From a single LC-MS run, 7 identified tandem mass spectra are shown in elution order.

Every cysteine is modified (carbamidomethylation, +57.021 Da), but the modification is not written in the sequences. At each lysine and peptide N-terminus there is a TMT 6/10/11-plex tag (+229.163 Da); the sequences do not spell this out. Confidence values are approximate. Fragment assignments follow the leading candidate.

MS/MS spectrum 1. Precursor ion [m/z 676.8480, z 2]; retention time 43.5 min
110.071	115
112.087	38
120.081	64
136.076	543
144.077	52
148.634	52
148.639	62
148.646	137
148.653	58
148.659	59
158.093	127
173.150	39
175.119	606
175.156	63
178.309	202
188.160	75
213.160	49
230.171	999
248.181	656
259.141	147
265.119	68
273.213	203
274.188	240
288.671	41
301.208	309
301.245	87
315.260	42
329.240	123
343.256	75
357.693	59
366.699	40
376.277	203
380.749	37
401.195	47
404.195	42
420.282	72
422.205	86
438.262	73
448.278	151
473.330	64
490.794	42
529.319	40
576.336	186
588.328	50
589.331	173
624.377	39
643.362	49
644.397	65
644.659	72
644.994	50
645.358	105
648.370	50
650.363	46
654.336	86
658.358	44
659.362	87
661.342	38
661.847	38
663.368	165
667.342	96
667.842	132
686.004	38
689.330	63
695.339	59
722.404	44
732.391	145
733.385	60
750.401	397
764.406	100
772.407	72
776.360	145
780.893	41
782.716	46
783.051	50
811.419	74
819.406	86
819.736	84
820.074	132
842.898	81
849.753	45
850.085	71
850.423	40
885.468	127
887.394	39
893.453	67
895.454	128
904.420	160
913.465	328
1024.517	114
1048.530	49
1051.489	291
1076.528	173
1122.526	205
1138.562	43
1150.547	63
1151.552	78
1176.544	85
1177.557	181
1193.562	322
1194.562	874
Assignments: y1 +R (175.119) | y5 (689.330) | y6 +S (776.360) | y7 +Q (904.420) | y8 +F (1051.489) | b1 +A (301.208) | b2 +F (448.278) | b3 +Q (576.336) | b4 +S (663.368) | b5 +S (750.401) | b6 +Y (913.465) | b7 +Y (1076.528) | y1-NH3 (158.093) | y2-NH3 (259.141) | y3-NH3 (422.205) | y7-NH3 (887.394) | b4-H2O (645.358) | b5-H2O (732.391) | b6-H2O (895.454) | a1 (273.213) | a2 (420.282) | a5 (722.404) | a6 (885.468) | a7 (1048.530) | parent-H2O²⁺ (667.342) | parent-NH3²⁺ (667.842) | R-NH3 immonium (112.087) | F immonium (120.081) | Y immonium (136.076) | whole tag (230.171)
Sequence: AFQSSYYTR isolated at M+1
Confidence in the match: near certain
Molecular formula: C59[13C]4H91N14[15N]O18
Bonds covered: 8 of 8

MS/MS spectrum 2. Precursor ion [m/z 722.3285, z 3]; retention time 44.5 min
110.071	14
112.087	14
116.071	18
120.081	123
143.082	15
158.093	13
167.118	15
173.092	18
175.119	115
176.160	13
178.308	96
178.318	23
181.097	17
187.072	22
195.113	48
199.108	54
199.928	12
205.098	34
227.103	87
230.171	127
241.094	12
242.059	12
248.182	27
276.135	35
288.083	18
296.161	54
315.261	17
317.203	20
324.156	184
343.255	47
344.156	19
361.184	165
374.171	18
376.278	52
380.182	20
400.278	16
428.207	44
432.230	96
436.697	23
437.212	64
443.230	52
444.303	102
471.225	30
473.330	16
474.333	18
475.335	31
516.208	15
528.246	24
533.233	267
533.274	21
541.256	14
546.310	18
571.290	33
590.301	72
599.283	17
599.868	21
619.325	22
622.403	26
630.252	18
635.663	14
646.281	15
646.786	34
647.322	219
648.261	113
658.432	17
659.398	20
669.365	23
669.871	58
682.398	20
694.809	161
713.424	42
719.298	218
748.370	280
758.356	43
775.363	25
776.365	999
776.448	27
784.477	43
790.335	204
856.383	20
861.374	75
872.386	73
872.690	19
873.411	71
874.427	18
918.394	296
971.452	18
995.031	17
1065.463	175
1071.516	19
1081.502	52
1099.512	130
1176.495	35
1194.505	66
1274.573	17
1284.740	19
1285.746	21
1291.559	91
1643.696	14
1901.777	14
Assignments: y1 +R (175.119) | y3 +AD (361.184) | y3²⁺ (181.097) | y5 +GD (533.233) | y6 +D (648.261) | y7 +A (719.298) | y8 +A (790.335) | y9 +A (861.374) | y10 +G (918.394) | y11 +F (1065.463) | y12 +E (1194.505) | y13 +P (1291.559) | y13²⁺ (646.281) | y14²⁺ +P (694.809) | b1 +S (317.203) | b2 +D (432.230) | b3 +T (533.274) | b4 +G (590.301) | b5 +G (647.322) | b6 +E (776.365) | b7 +P (873.411) | b9 +PE (1099.512) | y1-NH3 (158.093) | y3-NH3 (344.156) | y5-NH3 (516.208) | y6-H2O (630.252) | y12-H2O (1176.495) | b6-H2O (758.356) | b9-H2O (1081.502) | a5 (619.325) | a6 (748.370) | a9 (1071.516) | int(AA) (143.082) | int(PP-CO) (167.118) | int(GE) (187.072) | int(PP) (195.113) | int(EP-CO) (199.108) | int(FG) (205.098) | int(EP) (227.103) | int(FGA) (276.135) | int(DGD) (288.083) | int(EPP) (324.156) | int(PEF) (374.171) | int(PPEF) (471.225) | int(PPEFG) (528.246) | int(PPEFGA) (599.283) | R-NH3 immonium (112.087) | F immonium (120.081) | whole tag (230.171) | y13²⁺ 13C (646.786)
Sequence: SDTGGEPPEFGAAADGDADR isolated at M+1
Confidence in the match: near certain
Molecular formula: C86[13C]4H135N24[15N]O37
Bonds covered: 17 of 19

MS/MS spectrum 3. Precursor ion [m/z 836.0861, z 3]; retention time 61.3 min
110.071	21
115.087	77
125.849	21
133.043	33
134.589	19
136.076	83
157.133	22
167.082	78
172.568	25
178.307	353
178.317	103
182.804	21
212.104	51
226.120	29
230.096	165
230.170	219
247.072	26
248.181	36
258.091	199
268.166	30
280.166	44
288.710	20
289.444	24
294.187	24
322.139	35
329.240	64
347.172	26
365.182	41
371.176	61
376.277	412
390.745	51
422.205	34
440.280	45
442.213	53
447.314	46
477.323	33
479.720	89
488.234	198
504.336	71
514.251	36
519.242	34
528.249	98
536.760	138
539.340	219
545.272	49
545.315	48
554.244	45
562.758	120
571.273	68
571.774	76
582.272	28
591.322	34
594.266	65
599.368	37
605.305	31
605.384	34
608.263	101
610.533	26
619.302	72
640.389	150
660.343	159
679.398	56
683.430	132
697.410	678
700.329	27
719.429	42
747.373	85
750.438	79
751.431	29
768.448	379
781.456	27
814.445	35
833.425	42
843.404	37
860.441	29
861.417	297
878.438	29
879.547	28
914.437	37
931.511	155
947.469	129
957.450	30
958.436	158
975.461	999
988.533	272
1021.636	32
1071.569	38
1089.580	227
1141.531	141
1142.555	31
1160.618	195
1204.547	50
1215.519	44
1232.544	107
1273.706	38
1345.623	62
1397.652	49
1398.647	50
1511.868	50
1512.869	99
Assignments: y1 +K (376.277) | y2 +Y (539.340) | y3 +T (640.389) | y4 +G (697.410) | y5 +A (768.448) | y6 +Y (931.511) | y7 +G (988.533) | y8 +T (1089.580) | y9 +A (1160.618) | y10 +I (1273.706) | b1 +V (329.240) | b3 +SE (545.315) | b4 +D (660.343) | b5 +S (747.373) | b6 +N (861.417) | b7 +N (975.461) | b9 +PC (1232.544) | b10 +I (1345.623) | y4-H2O (679.398) | y5-H2O (750.438) | y8-H2O (1071.569) | b6-H2O (843.404) | b7-H2O (957.450) | b7-NH3 (958.436) | b9-NH3 (1215.519) | b11-H2O (1398.647) | a6 (833.425) | a7 (947.469) | a9 (1204.547) | int(NP) (212.104) | int(PC-CO) (230.096) | int(PC) (258.091) | int(TGY) (322.139) | int(PCI) (371.176) | int(PCIA) (442.213) | C(cam) immonium (133.043) | Y immonium (136.076) | whole tag (230.170)
Sequence: VSEDSNNPCIATGYAGTYK isolated at M+1
Confidence in the match: near certain
Molecular formula: C102[13C]8H171N25[15N]2O37S
Bonds covered: 16 of 18

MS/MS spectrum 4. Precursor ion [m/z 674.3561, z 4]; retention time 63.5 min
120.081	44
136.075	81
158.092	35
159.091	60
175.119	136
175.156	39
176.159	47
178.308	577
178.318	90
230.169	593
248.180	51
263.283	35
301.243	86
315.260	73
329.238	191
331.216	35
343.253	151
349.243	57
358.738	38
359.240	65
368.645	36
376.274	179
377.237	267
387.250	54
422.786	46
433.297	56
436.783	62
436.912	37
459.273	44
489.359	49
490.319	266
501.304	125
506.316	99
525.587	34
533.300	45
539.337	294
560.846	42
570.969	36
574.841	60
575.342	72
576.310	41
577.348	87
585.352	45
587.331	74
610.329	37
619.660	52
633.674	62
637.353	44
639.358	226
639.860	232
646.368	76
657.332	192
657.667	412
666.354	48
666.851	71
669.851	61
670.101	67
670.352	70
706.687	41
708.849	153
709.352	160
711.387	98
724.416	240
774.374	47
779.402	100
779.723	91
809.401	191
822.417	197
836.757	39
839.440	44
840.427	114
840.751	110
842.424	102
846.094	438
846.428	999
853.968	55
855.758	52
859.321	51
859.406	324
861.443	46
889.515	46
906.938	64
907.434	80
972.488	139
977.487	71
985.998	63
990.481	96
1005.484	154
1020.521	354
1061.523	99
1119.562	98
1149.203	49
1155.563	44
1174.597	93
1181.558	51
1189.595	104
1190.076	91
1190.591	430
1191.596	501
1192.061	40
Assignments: y1 +K (376.274) | y2 +N (490.319) | y3 +S (577.348) | y4 +F (724.416) | y5 +D (839.440) | y9²⁺ (708.849) | b2²⁺ +EK (358.738) | b3²⁺ +G (387.250) | b4²⁺ +V (436.783) | b5²⁺ +E (501.304) | b6²⁺ +F (574.841) | b7²⁺ +E (639.358) | b12³⁺ (657.332) | y5-NH3 (822.417) | a1 (331.216) | parent-NH3⁴⁺ (669.851) | F immonium (120.081) | Y immonium (136.075) | whole tag (230.169) | b2²⁺ 13C (359.240) | b6²⁺ 13C (575.342) | b7²⁺ 13C (639.860) | b12³⁺ 13C (657.667) | parent-NH3⁴⁺ 13C (670.101) | parent-NH3⁴⁺ 13C2 (670.352) | y9²⁺ 13C (709.352)
Sequence: EKGVEFEYREEDFSNK isolated at M+1
Confidence in the match: near certain
Molecular formula: C112[13C]12H188N25[15N]3O38
Bonds covered: 11 of 15

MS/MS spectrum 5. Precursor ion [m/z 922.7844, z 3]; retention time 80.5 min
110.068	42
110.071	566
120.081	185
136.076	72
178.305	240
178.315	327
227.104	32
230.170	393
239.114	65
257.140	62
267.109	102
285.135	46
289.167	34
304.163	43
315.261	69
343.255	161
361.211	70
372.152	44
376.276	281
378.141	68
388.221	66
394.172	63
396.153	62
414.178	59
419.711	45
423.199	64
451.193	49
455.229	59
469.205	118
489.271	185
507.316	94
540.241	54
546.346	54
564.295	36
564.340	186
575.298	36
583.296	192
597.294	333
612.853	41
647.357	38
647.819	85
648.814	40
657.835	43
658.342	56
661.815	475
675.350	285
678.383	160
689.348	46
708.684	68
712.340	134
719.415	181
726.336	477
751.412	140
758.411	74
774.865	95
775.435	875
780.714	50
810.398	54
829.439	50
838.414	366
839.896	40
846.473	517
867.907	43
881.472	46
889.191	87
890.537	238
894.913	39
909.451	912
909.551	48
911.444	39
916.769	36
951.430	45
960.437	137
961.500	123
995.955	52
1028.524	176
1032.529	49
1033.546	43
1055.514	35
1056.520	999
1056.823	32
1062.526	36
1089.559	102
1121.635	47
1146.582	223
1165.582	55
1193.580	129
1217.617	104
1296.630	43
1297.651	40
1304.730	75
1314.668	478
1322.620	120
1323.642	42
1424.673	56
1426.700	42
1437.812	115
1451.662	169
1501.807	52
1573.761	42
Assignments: y1 +K (376.276) | y2 +M (507.316) | y3 +G (564.340) | y4 +N (678.383) | y5 +P (775.435) | y5²⁺ (388.221) | y6 +A (846.473) | y7 +D (961.500) | y8 +A (1032.529) | y9 +G (1089.559) | y10 +G (1146.582) | y11 +A (1217.617) | y12 +P (1314.668) | y12²⁺ (657.835) | b1 +M (361.211) | b2 +Q (489.271) | b3 +W (675.350) | b4 +Y (838.414) | b5 +A (909.451) | b6 +F (1056.520) | b7 +H (1193.580) | b7²⁺ (597.294) | b8 +E (1322.620) | b8²⁺ (661.815) | b9 +E (1451.662) | b9²⁺ (726.336) | b10²⁺ +P (774.865) | b15²⁺ (960.437) | b16²⁺ +A (995.955) | y5-NH3 (758.411) | y6-NH3 (829.439) | y12-NH3 (1297.651) | b15-H2O²⁺ (951.430) | a3 (647.357) | a6 (1028.524) | a7 (1165.582) | parent-NH3³⁺ (916.769) | int(EP) (227.104) | int(HE-CO) (239.114) | int(FH-CO) (257.140) | int(HE) (267.109) | int(FH) (285.135) | int(HEE-H2O) (378.141) | int(HEE) (396.153) | int(FHE) (414.178) | int(PAGGAD) (469.205) | H immonium (110.071) | F immonium (120.081) | Y immonium (136.076) | whole tag (230.170) | y12²⁺ 13C (658.342)
Sequence: MQWYAFHEEPAGGADAPNGMK isolated at M+1
Confidence in the match: near certain
Molecular formula: C118[13C]8H183N29[15N]2O35S2
Bonds covered: 20 of 20

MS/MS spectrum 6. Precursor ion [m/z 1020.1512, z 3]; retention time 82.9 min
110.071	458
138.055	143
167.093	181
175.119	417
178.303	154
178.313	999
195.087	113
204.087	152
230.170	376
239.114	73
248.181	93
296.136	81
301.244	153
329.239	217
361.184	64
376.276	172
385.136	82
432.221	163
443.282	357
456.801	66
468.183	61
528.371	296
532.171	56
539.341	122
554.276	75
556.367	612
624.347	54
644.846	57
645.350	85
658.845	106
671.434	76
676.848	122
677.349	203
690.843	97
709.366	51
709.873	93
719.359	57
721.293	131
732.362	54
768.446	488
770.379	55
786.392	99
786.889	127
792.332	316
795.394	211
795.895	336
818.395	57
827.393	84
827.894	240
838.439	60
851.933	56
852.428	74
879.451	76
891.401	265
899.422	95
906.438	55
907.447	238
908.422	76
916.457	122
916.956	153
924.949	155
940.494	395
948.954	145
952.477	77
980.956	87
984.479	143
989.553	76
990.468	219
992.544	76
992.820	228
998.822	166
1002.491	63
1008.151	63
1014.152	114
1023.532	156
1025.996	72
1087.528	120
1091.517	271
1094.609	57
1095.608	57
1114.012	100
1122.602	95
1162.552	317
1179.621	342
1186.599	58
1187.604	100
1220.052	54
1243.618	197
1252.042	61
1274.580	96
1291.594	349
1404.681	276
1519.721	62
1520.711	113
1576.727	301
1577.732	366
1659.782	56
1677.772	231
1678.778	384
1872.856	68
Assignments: y1 +R (175.119) | y3 +AD (361.184) | y4 +A (432.221) | y6 +CE (721.293) | y7 +A (792.332) | y8 +V (891.401) | y9 +V (990.468) | y10 +T (1091.517) | y11 +A (1162.552) | y12 +E (1291.594) | y13 +I (1404.681) | y15 +GD (1576.727) | y16 +T (1677.772) | b1 +V (329.239) | b2 +N (443.282) | b3 +L (556.367) | b5 +PN(deam) (768.446) | b7 +GD (940.494) | b8 +M(ox) (1087.528) | b9 +V (1186.599) | b10 +G (1243.618) | b11²⁺ +H (690.843) | b14²⁺ +TGD (827.393) | y12-NH3 (1274.580) | b3-NH3 (539.341) | b8-CH4SO (1023.532) | b9-CH4SO (1122.602) | b10-CH4SO (1179.621) | b12-H2O²⁺ (732.362) | a1 (301.244) | a3 (528.371) | parent-NH3³⁺ (1014.152) | int(GH-CO) (167.093) | int(GH) (195.087) | int(HT) (239.114) | int(GHT) (296.136) | int(PN(deam)GD) (385.136) | int(PN(deam)GDM(ox)) (532.171) | H immonium (110.071) | whole tag (230.170) | b14²⁺ 13C (827.894) | b9 13C (1187.604) | y15 13C (1577.732) | y16 13C (1678.778)
Sequence: VNLPN(deam)GDM(ox)VGHTGDIEATVVACEAADR isolated at M+1
Confidence in the match: very likely
Molecular formula: C123[13C]4H206N35[15N]O47S2
Bonds covered: 21 of 26

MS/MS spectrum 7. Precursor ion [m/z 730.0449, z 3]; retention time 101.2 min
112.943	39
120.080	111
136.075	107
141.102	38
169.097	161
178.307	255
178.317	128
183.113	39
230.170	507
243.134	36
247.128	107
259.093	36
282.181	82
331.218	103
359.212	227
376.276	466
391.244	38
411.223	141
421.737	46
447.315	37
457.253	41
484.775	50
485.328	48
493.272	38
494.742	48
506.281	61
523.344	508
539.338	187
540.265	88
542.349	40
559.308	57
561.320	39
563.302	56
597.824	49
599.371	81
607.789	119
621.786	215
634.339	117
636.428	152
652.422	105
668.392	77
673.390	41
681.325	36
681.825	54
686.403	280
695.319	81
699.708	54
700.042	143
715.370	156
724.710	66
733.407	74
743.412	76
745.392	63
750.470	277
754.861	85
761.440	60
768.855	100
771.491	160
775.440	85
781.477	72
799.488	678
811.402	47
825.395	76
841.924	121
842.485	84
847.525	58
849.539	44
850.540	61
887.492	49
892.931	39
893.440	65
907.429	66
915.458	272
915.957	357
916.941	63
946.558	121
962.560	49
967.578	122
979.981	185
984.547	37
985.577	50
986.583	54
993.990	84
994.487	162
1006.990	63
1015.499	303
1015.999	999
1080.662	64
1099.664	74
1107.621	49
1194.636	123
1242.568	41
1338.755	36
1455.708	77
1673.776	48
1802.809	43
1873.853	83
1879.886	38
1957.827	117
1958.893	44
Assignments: y1 +K (376.276) | y2 +Y (539.338) | y3 +L (652.422) | y4 +F (799.488) | y5 +F (946.558) | y7 +PE(na) (1194.636) | y7²⁺ (597.824) | y9 +CT (1455.708) | y12²⁺ +GAV (841.924) | y13²⁺ +F (915.458) | b1 +E (359.212) | b2 +F (506.281) | b3 +G (563.302) | b4 +A (634.339) | b5 +V (733.407) | b6 +C (893.440) | b7 +T (994.487) | b9 +PE(na) (1242.568) | y4-H2O (781.477) | a1 (331.218) | F immonium (120.080) | Y immonium (136.075) | whole tag (230.170) | y13²⁺ 13C (915.957)
Sequence: EFGAVCTPEFFLYK with a sodium ion in place of a proton (+21.982 Da) (unlocalised)
Confidence in the match: very likely

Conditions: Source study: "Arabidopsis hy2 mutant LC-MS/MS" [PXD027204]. The biological material was derived from Arabidopsis thaliana. Conditions of this sample: strain: Col-4; material: seedlings; genotype: wild type; medium: half-strength Murashige and Skoog, 1% sucrose, agar; fraction: 5. The protease used was trypsin. The measurements used Orbitrap Fusion Lumos as the mass spectrometer and HCD for fragmentation.